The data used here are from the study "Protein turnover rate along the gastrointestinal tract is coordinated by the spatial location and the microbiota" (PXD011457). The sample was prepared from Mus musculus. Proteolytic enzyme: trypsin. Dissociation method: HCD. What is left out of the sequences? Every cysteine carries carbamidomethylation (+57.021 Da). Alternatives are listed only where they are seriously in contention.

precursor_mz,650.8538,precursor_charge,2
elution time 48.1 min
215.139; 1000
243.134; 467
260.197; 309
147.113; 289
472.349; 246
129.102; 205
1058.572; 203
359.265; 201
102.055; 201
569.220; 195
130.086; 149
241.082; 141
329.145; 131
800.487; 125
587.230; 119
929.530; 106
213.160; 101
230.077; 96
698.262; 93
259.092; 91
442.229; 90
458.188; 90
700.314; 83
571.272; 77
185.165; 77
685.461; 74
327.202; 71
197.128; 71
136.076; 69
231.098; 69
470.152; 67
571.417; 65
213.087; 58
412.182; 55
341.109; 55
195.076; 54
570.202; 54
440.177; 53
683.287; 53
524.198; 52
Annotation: [(147.113, "y(1)+"), (260.197, "y(2)+"), (359.265, "y(3)+"), (472.349, "y(4)+"), (571.417, "y(5)+"), (685.461, "y(6)+"), (800.487, "y(7)+"), (929.530, "y(8)+"), (1058.572, "y(9)+"), (243.134, "b(2)+"), (129.102, "y(1)-H2O+"), (130.086, "y(1)-NH3+"), (215.139, "a(2)+"), (185.165, "int VL-CO"), (213.160, "int VL"), (230.077, "int DN"), (231.098, "int EE-CO"), (241.082, "int EE-H2O"), (259.092, "int EE"), (327.202, "int NVL"), (329.145, "int DNV"), (442.229, "int DNVL"), (458.188, "int EDNV"), (102.055, "imm. E")]
Candidates, best first:
1. LEEEDNVLVLK	0.99
PTMs: none | Molecular formula: C57H97N13O21 | Calculated monoisotopic mass: 1299.6922 Da | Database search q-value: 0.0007